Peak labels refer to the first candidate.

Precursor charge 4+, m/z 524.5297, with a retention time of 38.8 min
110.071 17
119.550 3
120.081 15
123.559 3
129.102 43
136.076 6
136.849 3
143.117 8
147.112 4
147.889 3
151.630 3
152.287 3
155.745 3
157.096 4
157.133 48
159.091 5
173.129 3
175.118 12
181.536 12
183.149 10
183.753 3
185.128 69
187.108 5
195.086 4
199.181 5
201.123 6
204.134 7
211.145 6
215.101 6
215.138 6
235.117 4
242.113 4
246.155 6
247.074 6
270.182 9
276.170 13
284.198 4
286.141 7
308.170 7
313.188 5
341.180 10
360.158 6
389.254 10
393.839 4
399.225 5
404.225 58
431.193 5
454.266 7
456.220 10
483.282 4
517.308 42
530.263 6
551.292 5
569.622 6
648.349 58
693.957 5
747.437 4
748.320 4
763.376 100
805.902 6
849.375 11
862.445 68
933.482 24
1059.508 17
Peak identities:
imm. H	110.071
imm. F	120.081
y1-H2O	129.102
imm. Y	136.076
y1	147.112
y2-NH3	187.108
y2	204.134
b2	276.170
b3	389.254
y4	456.220
y9(2+)	530.263
y16(3+)	569.622
y6	748.320
y7	849.375
y9	1059.508
Proposed sequence: FKLPSGVIGHPITYEHN(+0.98)GK
Reliability: 85%
Runners-up: -
Modified residues: deamidation on N17; Explained intensity: 20%; Protein match: Methanol dehydrogenase large subunit (MxaF1) (mxaF, D5MI78); Protein positions: 527-545; Precursor neutral mass: 2094.090 Da

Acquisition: Derived from Methylomirabilis (SeqCode). Recorded for this sample: treatment: methane-dependent complete denitrification; method: LC-MS/MS data-dependent acquisition. Peptides were generated by digestion with trypsin. Note that fragmentation was by HCD.